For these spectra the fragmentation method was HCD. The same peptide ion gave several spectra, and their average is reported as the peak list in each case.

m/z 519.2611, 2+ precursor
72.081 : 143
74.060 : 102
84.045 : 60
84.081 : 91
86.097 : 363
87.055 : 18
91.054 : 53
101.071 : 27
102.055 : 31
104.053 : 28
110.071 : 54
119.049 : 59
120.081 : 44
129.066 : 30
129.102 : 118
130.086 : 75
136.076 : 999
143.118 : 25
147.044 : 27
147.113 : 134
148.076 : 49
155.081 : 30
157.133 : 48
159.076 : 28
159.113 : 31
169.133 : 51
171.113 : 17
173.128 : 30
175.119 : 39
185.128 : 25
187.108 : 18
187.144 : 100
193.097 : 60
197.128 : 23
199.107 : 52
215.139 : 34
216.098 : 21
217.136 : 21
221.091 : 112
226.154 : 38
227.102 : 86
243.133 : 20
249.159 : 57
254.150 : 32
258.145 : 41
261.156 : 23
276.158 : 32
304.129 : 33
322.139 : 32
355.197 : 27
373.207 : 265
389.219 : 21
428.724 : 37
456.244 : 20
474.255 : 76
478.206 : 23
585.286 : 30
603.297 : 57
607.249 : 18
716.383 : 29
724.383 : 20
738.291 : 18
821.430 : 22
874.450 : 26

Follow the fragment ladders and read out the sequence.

Precursor m/z 519.2611, charge 2+, neutral mass 1036.508 Da.

y ladder, starting at 19.018 for water plus a proton, read from the C-terminus:
y1 147.113: +128.095 = K
y2 276.158: +129.045 = E
y3 373.207: +97.049 = P
y4 474.255: +101.048 = T
y5 603.297: +129.042 = E
y6 716.383: +113.086 = L/I
y8 874.450: +158.067 = a mass that would fit A + S, or G + T
From the last y ion to the whole peptide (MH+): 163.06 = Y

b ions, from the N-terminus, starting at a proton (1.007):
b2 221.091: +220.084 = a mass that would fit G + Y
b3 322.139: +101.048 = T

From b 221.091, y 874.450 and the neutral mass: 57.02 = G

Peptide match YGTIETPEK; calc. mass 1036.508 Da. The ladders do not distinguish L from I.

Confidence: 99%
Peak annotations:
74.060 → imm. T
84.045 → imm. E-H2O
84.081 → imm. K-NH3
86.097 → imm. L/I
102.055 → imm. E
129.102 → y1-H2O
130.086 → y1-NH3
136.076 → imm. Y
147.113 → y1
159.076 → int GT
171.113 → int TP-CO
187.144 → int TI-CO
193.097 → a2
197.128 → int TI-H2O
199.107 → int TP
215.139 → int TI
221.091 → b2
227.102 → int PE
243.133 → int IE
258.145 → y2-H2O
276.158 → y2
304.129 → b3-H2O
322.139 → b3
355.197 → y3-H2O
373.207 → y3
428.724 → y8-H2O^2
456.244 → y4-H2O
474.255 → y4
585.286 → y5-H2O
603.297 → y5
716.383 → y6
874.450 → y8